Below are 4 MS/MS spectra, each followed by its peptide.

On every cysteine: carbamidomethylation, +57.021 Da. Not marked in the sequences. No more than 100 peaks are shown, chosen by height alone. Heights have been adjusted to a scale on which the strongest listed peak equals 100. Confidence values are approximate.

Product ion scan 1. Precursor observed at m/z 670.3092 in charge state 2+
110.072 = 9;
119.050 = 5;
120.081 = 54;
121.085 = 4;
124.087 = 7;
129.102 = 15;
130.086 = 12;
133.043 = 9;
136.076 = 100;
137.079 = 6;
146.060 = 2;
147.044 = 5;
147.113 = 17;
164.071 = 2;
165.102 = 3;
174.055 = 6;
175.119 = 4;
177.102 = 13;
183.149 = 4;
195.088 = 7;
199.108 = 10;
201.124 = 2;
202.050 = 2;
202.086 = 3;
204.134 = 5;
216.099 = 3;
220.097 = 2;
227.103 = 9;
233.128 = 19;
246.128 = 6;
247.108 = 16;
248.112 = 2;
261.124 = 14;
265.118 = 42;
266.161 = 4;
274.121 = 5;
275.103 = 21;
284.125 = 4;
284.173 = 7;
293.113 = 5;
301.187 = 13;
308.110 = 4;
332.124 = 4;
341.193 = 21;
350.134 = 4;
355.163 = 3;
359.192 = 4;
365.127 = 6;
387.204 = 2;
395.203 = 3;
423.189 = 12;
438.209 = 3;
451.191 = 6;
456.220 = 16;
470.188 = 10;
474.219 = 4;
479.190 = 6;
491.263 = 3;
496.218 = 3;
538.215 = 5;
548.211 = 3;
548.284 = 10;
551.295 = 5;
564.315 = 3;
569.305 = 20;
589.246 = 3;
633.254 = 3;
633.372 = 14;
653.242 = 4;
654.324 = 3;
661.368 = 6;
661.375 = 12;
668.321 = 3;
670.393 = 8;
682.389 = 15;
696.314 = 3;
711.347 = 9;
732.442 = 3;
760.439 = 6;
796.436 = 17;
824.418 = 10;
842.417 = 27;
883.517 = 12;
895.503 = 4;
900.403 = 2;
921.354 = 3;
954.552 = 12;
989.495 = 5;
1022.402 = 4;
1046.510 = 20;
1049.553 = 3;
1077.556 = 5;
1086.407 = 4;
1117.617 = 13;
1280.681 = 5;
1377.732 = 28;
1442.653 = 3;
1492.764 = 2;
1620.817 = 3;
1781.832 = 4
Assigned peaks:
147.113  y1 +K
284.173  y2 +H
341.193  y3 +G
456.220  y4 +D
569.305  y5 +I
682.389  y6 +I
842.417  y7 +C
989.495  y8 +F
1046.510  y9 +G
293.113  b2 +EY
350.134  b3 +G
129.102  y1-H2O
130.086  y1-NH3
266.161  y2-H2O
438.209  y4-H2O
551.295  y5-H2O
275.103  b2-H2O
332.124  b3-H2O
479.190  b4-H2O
265.118  a2
195.088  int GH
246.128  int CI-CO
274.121  int CI
365.127  int GFC
387.204  int CII
110.072  immonium H
120.081  immonium F
133.043  immonium C(cam)
136.076  immonium Y
121.085  immonium F 13C
137.079  immonium Y 13C
What it could be:
- EYGFCIIDGHK isolated at M+1 - very likely
Species: Spodoptera frugiperda

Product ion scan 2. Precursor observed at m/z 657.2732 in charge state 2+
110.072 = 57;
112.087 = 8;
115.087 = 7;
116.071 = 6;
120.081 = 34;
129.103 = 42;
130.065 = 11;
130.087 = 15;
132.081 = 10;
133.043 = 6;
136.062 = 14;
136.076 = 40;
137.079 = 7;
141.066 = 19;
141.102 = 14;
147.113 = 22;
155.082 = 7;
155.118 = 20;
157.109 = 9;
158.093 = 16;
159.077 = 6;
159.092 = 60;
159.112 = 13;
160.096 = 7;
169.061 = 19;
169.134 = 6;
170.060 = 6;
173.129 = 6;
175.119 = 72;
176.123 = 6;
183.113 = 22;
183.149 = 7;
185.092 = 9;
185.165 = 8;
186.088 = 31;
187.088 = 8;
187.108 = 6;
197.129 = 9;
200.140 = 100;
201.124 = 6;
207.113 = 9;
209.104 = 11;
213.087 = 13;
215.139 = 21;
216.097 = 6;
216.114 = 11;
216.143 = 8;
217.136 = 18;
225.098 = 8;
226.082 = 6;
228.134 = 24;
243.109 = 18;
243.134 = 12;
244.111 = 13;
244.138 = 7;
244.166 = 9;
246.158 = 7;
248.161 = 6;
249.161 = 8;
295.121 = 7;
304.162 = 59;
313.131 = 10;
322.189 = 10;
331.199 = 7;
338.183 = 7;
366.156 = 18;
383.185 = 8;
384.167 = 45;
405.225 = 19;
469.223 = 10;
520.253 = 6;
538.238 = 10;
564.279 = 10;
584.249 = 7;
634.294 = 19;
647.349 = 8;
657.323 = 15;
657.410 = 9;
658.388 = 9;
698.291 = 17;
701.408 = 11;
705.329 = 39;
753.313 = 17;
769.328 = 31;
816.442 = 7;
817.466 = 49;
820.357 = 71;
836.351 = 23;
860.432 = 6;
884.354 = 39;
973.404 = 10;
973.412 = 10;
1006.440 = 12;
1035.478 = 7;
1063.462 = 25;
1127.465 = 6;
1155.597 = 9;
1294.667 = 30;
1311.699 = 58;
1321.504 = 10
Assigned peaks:
175.119  y1 +R
322.189  y2 +F
469.223  y3 +M(+15.99)
584.249  y4 +D
698.291  y5 +N
769.328  y6 +A
884.354  y7 +D
1127.465  y9 +GW
186.088  b2 +AN
243.109  b3 +G
157.109  y1-H2O
405.225  y3-CH4SO
520.253  y4-CH4SO
634.294  y5-CH4SO
705.329  y6-CH4SO
820.357  y7-CH4SO
1006.440  y8-CH4SO
1063.462  y9-CH4SO
169.061  b2-NH3
225.098  b3-H2O
226.082  b3-NH3
158.093  a2
112.087  immonium R-NH3
120.081  immonium F
159.092  immonium W
160.096  immonium W 13C
176.123  y1 13C
What it could be:
- ANGWDANDM(+15.99)FR isolated at M+1 - near certain

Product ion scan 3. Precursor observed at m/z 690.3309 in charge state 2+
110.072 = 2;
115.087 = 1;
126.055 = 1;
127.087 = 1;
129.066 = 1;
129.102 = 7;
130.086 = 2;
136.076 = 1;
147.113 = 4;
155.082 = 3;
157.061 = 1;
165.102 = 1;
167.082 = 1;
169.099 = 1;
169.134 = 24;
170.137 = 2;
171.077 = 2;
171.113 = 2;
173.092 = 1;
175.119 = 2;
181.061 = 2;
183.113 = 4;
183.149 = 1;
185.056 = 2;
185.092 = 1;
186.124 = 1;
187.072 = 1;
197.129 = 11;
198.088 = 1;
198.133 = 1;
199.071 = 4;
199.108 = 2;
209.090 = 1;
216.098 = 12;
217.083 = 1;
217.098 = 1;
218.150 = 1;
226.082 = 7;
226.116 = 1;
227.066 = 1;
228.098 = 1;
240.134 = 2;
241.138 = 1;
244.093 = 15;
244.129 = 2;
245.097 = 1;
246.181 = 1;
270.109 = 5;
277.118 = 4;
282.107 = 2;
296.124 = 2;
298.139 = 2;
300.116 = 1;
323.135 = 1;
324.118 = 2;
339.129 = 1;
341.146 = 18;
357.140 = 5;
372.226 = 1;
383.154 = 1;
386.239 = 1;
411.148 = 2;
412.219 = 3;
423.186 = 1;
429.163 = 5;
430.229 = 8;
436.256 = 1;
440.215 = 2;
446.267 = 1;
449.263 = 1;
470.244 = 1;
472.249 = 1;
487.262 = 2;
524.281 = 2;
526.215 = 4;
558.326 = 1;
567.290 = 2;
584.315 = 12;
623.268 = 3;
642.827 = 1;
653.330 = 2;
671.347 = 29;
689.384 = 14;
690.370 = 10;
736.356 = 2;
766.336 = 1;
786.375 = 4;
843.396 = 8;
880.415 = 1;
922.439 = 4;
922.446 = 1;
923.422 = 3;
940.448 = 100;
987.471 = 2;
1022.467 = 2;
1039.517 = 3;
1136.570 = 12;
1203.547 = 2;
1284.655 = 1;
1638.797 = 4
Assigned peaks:
175.119  y1 +R
487.262  y4 +PQS
584.315  y5 +P
671.347  y6 +S
786.375  y7 +D
843.396  y8 +G
940.448  y9 +P
1039.517  y10 +V
1136.570  y11 +P
244.093  b2 +NE
341.146  b3 +P
440.215  b4 +V
567.290  y5-NH3
922.439  y9-H2O
923.422  y9-NH3
226.082  b2-H2O
227.066  b2-NH3
323.135  b3-H2O
324.118  b3-NH3
423.186  b4-NH3
216.098  a2
412.219  a4
127.087  int PG-CO
155.082  int PG
167.082  int SP-H2O
169.134  int PV-CO
185.092  int SP
197.129  int PV
270.109  int PGD
282.107  int DSP-H2O
300.116  int DSP
357.140  int PGDS
170.137  int PV-CO 13C
198.133  int PV 13C
245.097  b2 13C
What it could be:
- NEPVPGDSPPQSR - near certain
Precursor error: -0.3 ppm; Species: Spodoptera frugiperda

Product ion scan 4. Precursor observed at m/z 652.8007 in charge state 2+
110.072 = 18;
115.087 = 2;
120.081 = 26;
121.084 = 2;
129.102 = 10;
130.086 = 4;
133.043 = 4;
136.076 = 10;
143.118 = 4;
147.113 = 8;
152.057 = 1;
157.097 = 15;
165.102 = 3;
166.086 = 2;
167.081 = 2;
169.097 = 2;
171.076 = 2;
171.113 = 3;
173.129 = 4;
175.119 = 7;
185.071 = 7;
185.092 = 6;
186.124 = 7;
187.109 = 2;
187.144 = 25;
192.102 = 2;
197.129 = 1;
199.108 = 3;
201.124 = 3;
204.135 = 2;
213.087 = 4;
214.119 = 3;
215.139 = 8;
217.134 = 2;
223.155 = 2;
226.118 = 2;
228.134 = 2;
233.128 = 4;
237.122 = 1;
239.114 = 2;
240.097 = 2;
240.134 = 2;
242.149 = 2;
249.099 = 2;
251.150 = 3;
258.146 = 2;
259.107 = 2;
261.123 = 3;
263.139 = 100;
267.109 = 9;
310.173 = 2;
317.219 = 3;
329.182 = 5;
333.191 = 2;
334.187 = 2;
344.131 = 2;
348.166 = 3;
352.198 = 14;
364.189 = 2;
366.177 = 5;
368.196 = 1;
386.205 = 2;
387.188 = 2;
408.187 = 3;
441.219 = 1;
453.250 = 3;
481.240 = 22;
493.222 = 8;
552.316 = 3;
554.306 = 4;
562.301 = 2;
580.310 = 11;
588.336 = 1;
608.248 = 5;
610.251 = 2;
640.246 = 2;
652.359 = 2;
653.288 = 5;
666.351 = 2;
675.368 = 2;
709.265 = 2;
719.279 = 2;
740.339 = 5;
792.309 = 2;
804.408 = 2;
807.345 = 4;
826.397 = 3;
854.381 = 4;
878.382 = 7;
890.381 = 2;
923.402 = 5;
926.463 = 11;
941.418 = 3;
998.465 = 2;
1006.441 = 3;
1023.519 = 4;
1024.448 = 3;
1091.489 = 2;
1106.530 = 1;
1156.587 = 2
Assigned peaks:
166.086  y1 +F
263.139  y2 +P
364.189  y3 +T
215.139  b2 +TI
352.198  b3 +H
481.240  b4 +E
580.310  b5 +V
740.339  b6 +C
854.381  b7 +N
941.418  b8 +S
197.129  b2-H2O
334.187  b3-H2O
562.301  b5-H2O
923.402  b8-H2O
1024.448  b9-H2O
187.144  a2
552.316  a5
171.113  int TP-CO
199.108  int TP
223.155  int IH-CO
239.114  int HE-CO
249.099  int HE-H2O
251.150  int IH
267.109  int HE
348.166  int HEV-H2O
366.177  int HEV
110.072  immonium H
120.081  immonium F
133.043  immonium C(cam)
121.084  immonium F 13C
What it could be:
- TIHEVCNSTPF - near certain
Precursor error: +0.1 ppm

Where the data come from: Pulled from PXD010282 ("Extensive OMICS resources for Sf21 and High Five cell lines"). Organisms in this study: Spodoptera frugiperda and Trichoplusia ni. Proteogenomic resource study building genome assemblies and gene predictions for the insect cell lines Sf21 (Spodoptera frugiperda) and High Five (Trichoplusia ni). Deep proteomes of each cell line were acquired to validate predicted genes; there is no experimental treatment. Protease: trypsin. Processing: isotope clusters collapsed and converted to charge 1; other peaks left as measured.